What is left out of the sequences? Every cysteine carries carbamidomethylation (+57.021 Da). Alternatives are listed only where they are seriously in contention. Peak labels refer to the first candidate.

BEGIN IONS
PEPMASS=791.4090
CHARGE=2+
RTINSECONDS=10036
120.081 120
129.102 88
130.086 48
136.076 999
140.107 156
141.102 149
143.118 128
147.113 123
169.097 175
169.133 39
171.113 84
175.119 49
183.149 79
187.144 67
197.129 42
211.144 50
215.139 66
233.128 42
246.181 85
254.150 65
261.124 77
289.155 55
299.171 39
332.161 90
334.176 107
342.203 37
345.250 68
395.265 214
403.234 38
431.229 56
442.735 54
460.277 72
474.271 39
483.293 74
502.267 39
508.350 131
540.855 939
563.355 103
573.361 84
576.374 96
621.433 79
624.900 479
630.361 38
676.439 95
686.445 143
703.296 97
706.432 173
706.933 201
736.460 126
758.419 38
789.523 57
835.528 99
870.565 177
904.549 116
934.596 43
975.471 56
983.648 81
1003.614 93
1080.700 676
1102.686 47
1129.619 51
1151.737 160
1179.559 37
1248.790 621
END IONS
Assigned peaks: 120.081 [immonium F] | 171.113 [y(2)-H2O] | 299.171 [b(2)] | 460.277 [y(5)] | 483.293 [b(3)] | 630.361 [b(4)] | 758.419 [b(5)] | 975.471 [b(7)] | 1179.559 [b(9)]
Matches:
1. K[Propionyl]NK[Propionyl]FQCGFGLTIG (35%)

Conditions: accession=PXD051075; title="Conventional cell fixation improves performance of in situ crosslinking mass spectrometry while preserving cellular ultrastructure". Organisms in this study: Escherichia coli and Homo sapiens. Sample conditions: strain: A549; material: cells; treatment: 4% formaldehyde fixation; dose: 1 mM labeling reagent; time: 30 min labeling; medium: Ham's F-12K with 10% FBS. The proteins were cleaved with trypsin. The fragmentation method was HCD, and the measurements were made on Orbitrap Eclipse.